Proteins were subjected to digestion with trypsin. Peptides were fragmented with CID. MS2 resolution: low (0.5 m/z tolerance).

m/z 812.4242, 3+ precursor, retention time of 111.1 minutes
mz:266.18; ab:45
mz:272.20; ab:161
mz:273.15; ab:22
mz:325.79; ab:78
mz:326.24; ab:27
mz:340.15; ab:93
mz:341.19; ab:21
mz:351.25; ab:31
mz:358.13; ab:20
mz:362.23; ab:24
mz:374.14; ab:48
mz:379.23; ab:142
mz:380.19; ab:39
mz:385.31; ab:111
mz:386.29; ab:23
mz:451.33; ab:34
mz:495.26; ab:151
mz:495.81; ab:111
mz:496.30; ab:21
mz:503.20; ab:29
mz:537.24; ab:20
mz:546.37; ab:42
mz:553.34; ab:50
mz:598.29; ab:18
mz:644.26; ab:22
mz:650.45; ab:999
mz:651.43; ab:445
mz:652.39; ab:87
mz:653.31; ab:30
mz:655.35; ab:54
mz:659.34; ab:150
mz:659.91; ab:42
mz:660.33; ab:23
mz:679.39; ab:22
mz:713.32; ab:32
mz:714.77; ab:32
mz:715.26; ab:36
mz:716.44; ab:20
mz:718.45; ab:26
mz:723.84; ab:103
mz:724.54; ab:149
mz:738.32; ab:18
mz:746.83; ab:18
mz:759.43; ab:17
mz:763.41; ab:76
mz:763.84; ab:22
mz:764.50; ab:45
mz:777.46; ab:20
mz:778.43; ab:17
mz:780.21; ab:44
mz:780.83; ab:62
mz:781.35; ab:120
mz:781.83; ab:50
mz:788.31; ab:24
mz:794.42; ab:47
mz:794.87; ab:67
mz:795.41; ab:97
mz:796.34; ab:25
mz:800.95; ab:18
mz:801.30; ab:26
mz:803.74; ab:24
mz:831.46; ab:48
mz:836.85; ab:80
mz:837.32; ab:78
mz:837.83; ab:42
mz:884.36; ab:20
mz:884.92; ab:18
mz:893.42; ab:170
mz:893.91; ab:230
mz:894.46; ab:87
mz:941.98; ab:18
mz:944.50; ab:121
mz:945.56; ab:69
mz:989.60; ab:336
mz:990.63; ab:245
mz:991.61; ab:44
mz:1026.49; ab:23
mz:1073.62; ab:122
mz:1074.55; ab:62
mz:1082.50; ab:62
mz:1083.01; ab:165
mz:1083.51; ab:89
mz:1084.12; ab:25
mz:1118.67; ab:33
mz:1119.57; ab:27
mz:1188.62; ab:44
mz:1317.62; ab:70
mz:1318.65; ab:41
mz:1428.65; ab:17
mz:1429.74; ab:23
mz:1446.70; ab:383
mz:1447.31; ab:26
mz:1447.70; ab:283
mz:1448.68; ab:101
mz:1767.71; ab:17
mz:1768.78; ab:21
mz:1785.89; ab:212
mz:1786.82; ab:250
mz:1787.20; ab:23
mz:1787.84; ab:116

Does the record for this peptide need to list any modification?
Yes. On the peptide: a TMTpro tag on the N-terminus.

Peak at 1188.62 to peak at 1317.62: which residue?
Delta = 129.00; match: glutamate (E) (residue mass 129.04).

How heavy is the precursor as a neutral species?
Subtract 1.00728 from the m/z and multiply the result by 3: 2434.251 Da.

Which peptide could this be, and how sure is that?
[TMTpro]-GPSIGDIEDEEPELPPAIPR, firm

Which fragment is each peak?
272.20,y2
325.79,y6 2+
362.23,b1
385.31,y3
386.29,y3 M+1
495.26,y9 2+
546.37,b3
553.34,y5
650.45,y6
651.43,y6 M+1
659.34,b4 or b10 2+
723.84,b11 2+
831.46,b6
836.85,b13 2+
893.91,b14 2+
944.50,b7
989.60,y9
1073.62,b8
1074.55,b8 M+1
1083.01,b18 2+
1118.67,y10
1119.57,y10 M+1
1188.62,b9
1317.62,b10
1318.65,b10 M+1
1446.70,b11
1785.89,b14
1786.82,b14 M+1

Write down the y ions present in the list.
y2, y3, y5, y6, y9 and y10.

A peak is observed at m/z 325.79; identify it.
Assignment for m/z 325.79: y6 2+, i.e. the last 6 residues (PPAIPR), charge 2+.

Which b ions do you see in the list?
b1, b3, b6, b7, b8, b9, b10, b11, b13, b14 and b18.

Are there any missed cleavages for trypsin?
There are none.